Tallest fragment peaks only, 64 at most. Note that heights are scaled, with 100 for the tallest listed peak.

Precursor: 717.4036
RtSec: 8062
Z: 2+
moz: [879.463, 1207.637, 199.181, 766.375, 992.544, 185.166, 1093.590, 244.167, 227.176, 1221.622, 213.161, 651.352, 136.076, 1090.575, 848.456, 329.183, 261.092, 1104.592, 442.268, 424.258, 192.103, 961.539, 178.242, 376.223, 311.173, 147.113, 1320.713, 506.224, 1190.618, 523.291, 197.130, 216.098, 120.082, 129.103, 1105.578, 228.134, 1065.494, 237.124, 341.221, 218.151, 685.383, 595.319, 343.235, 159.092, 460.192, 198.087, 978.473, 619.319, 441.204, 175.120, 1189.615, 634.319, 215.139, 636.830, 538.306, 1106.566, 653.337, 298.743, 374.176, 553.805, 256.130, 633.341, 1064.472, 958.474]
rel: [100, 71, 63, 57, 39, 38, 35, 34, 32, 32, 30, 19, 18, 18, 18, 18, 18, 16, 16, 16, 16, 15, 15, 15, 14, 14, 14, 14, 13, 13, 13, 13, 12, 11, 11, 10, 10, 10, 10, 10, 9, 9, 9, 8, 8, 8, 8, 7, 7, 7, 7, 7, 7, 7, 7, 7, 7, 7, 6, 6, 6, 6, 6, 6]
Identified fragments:
147.113  y1 +K
218.151  y2 +A
376.223  y4 +SA
523.291  y5 +F
651.352  y6 +Q
766.375  y7 +D
879.463  y8 +L
992.544  y9 +L
1093.590  y10 +T
1207.637  y11 +N
1320.713  y12 +L
227.176  b2 +IL
341.221  b3 +N
442.268  b4 +T
129.103  y1-H2O
633.341  y6-H2O
634.319  y6-NH3
1189.615  y11-H2O
1190.618  y11-NH3
595.319  y11-H2O^2
424.258  b4-H2O
199.181  a2
197.130  internal TL-H2O
198.087  internal NT-H2O
215.139  internal TL
216.098  internal NT
228.134  internal LN
311.173  internal LNT-H2O
329.183  internal LNT
120.082  immonium F
Peptide candidates:
- ILNTLLDQFSAAK (very strong, 99%)
Calculated monoisotopic mass: 1432.7926 Da
Mass error: +0.0 ppm
Explained intensity: 60%
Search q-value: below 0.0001
Stretches of unproven order: S10-A11

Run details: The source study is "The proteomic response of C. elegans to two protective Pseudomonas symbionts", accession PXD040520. The sample comes from Caenorhabditis elegans. The proteins underwent trypsin digestion. The fragmentation method was HCD, and the measurements were made on Orbitrap Fusion Lumos.